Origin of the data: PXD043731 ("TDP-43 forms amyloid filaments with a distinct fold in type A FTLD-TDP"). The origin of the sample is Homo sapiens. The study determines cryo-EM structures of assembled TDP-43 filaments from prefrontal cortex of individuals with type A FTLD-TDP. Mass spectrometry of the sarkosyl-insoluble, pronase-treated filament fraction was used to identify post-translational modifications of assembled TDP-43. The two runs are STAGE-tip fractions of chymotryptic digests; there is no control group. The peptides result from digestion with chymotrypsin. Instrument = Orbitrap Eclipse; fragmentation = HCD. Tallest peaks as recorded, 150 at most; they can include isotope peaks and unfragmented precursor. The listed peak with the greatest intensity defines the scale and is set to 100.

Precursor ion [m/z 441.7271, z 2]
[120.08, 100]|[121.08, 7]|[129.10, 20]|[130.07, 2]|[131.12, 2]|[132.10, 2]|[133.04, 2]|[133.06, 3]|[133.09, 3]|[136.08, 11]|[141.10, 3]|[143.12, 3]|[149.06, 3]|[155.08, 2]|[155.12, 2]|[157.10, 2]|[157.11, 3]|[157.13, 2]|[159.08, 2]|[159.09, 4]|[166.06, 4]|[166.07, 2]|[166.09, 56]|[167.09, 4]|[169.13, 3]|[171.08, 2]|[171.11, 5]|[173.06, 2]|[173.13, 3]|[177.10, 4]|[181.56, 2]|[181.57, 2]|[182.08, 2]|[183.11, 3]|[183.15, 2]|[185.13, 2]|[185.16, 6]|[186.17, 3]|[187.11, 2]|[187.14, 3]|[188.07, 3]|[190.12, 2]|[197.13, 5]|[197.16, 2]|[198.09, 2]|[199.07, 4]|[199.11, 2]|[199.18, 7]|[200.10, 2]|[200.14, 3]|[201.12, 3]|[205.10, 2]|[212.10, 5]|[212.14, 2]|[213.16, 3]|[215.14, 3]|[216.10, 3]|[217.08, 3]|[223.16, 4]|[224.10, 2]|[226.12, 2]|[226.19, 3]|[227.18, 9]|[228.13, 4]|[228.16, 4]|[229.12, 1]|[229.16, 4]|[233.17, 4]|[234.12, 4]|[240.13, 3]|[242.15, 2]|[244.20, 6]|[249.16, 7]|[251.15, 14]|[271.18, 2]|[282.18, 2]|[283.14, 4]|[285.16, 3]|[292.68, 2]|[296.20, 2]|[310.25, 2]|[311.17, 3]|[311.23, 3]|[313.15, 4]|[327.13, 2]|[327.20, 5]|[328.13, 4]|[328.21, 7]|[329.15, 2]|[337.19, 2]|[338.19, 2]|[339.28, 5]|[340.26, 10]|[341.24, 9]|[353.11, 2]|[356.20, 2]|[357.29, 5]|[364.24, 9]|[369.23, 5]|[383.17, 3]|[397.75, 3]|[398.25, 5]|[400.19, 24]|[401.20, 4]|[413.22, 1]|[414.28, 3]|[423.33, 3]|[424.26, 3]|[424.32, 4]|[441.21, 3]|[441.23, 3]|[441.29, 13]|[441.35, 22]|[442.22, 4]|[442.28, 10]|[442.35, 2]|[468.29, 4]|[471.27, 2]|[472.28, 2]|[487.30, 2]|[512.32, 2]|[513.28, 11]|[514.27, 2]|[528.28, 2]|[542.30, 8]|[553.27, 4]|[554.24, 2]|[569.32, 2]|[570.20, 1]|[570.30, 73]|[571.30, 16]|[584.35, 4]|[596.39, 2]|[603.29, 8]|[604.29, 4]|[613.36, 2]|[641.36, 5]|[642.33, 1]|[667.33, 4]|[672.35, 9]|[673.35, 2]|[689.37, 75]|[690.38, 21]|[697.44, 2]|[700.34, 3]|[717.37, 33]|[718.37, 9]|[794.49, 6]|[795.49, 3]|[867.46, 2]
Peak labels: 120.08: immonium F, 121.08: immonium F isotope, 143.12: int LG-CO, 166.09: y1, 167.09: y1 isotope, 171.11: int LG, 177.10: int GF-CO, 201.12: int DL-CO, 205.10: int GF, 229.12: int DL, 285.16: b2, 313.15: y2, 383.17: b3-NH3, 400.19: b3, 401.20: b3 isotope, 513.28: b4, 542.30: a5, 553.27: b5-NH3, 570.30: b5, 571.30: b5 isotope, 689.37: a6, 690.38: a6 isotope, 700.34: b6-NH3, 717.37: b6, 718.37: b6 isotope
Putative IDs:
1. RQDLGFF (high)
Modified residues: none
Mass error: +0.1 ppm
Matched intensity: 50%
Bond coverage: 5 of 6
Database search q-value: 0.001
Protein: Antigen peptide transporter 2 (TAP2, Q03519)
Measured neutral mass: 881.440 Da
Order not fixed by the main ion series: R1-Q2